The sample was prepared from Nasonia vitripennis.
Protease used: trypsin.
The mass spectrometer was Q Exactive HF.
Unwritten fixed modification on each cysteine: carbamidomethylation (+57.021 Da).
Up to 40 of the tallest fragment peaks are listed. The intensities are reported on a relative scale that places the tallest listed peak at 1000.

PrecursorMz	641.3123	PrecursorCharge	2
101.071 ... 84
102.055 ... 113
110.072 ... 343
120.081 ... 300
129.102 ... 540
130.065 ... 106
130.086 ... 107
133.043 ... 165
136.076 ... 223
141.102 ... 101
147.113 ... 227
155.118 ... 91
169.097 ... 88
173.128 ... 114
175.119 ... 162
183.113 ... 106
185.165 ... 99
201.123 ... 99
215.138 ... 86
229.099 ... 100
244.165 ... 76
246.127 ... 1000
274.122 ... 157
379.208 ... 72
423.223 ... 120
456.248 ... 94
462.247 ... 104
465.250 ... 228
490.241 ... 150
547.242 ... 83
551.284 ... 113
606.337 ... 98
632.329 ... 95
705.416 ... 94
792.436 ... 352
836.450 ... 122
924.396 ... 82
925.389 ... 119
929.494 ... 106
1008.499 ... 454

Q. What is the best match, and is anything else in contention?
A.
1. CLGDTAIQFEK [99%]

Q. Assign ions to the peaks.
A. 101.071 -> imm(Q); 102.055 -> imm(E); 120.081 -> imm(F); 129.102 -> y1-H2O+; 130.086 -> y1-NH3+; 133.043 -> a1+; 147.113 -> y1+; 246.127 -> a2+; 274.122 -> b2+; 423.223 -> y3+; 551.284 -> y4+; 836.450 -> y7+; 1008.499 -> y9+